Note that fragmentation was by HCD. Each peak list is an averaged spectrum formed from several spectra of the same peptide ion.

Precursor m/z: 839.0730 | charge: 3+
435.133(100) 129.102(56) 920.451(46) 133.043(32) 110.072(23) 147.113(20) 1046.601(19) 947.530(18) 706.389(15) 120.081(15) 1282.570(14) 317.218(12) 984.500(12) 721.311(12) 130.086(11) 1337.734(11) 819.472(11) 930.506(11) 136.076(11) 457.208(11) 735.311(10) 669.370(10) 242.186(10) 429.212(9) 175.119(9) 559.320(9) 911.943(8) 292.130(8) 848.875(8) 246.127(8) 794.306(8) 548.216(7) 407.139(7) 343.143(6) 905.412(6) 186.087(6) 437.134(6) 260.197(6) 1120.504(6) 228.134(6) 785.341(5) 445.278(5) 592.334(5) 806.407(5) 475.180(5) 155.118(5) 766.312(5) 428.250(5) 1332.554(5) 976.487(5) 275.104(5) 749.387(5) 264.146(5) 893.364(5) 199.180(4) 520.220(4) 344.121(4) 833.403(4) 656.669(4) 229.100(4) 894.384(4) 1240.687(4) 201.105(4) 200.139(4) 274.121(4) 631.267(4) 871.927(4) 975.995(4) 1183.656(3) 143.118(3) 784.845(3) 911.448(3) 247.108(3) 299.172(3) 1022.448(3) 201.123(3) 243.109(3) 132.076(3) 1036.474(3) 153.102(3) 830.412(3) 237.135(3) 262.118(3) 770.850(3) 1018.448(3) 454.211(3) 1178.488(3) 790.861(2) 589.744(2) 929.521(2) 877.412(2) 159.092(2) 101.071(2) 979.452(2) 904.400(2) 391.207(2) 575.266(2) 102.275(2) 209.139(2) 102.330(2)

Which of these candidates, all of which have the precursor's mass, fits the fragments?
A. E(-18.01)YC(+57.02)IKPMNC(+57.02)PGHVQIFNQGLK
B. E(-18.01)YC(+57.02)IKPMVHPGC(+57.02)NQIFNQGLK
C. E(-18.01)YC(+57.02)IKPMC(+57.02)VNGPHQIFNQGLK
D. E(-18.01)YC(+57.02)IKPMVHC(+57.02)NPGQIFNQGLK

Choice A, E(-18.01)YC(+57.02)IKPMNC(+57.02)PGHVQIFNQGLK. For the b and y ions, the match counts are 31 for A, 19 for B, 19 for C and 19 for D.

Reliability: secure
Assignments: 101.071 [Imm-Q]; 110.072 [Imm-H]; 120.081 [Imm-F]; 129.102 [y1-H2O]; 130.086 [y1-NH3]; 133.043 [Imm-C(cam)]; 136.076 [Imm-Y]; 147.113 [y1]; 186.087 [internal-QG]; 200.139 [internal-VQ-CO]; 201.105 [internal-PM-CO]; 209.139 [internal-HV-CO]; 228.134 [internal-VQ]; 229.100 [internal-PM]; 237.135 [internal-HV]; 242.186 [y2-H2O]; 243.109 [internal-NQ]; 246.127 [internal-C(+57.02)I-CO]; 247.108 [a2]; 260.197 [y2]; 262.118 [internal-FN]; 274.121 [internal-C(+57.02)I]; 275.104 [b2]; 299.172 [internal-QGL]; 317.218 [y3]; 343.143 [internal-PMN]; 391.207 [internal-PGHV]; 407.139 [a3]; 428.250 [y4-NH3]; 435.133 [b3]; 445.278 [y4]; 520.220 [a4]; 548.216 [b4]; 559.320 [y5]; 589.744 [b9++]; 592.334 [y10++]; 669.370 [y12++]; 706.389 [y6]; 735.311 [b12++]; 749.387 [y13++]; 784.845 [b13++]; 785.341 [b13++ isotope]; 806.407 [y14++]; 819.472 [y7]; 833.403 [precursor-NH3+++]; 848.875 [b14++]; 871.927 [y15++]; 904.400 [b7]; 905.412 [b15++]; 911.943 [y16-NH3++]; 920.451 [y16++]; 930.506 [y8-NH3]; 947.530 [y8]; 975.995 [y17-NH3++]; 976.487 [y17-NH3++ isotope]; 984.500 [y17++]; 1018.448 [b8]; 1046.601 [y9]; 1178.488 [b9]; 1183.656 [y10]; 1240.687 [y11]; 1332.554 [b11]; 1337.734 [y12]